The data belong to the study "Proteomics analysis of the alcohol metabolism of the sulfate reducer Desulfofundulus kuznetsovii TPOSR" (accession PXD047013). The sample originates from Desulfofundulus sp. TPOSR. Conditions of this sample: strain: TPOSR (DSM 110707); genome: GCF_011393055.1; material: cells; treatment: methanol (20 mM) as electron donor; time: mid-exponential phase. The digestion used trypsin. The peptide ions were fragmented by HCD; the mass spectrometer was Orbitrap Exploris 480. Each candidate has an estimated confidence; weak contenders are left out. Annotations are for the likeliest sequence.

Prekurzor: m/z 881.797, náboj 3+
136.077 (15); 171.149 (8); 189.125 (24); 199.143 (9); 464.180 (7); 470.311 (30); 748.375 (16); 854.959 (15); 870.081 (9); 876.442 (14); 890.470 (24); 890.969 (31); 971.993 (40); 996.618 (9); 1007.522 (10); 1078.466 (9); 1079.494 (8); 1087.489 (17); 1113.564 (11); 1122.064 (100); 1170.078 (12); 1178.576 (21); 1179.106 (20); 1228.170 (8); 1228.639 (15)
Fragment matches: imm(Y) at 136.077, y2 at 189.125, int YAND at 464.180, b16++ at 854.959, b17++ at 890.470, b17++ iso1 at 890.969, b18++ at 971.993, b9 at 996.618, b19++ at 1007.522, y21-H2O++ at 1113.564, b21++ at 1122.064, b22-NH3++ at 1170.078, b22++ at 1178.576, y22++ at 1179.106
Call: GQTIIEKILSSHSGQEAYANDIVVA
Chance of being right: 90%
Other contenders: none close
Molecular formula: C115H187N31O40
Calculated mass: 2642.3552 Da
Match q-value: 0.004
From protein: 3-isopropylmalate dehydratase large subunit (leuC, A0A1M6ISZ5)
Residues: 2-26
Observed mass: 2642.369 Da
Cleavage: one end was not made by the enzyme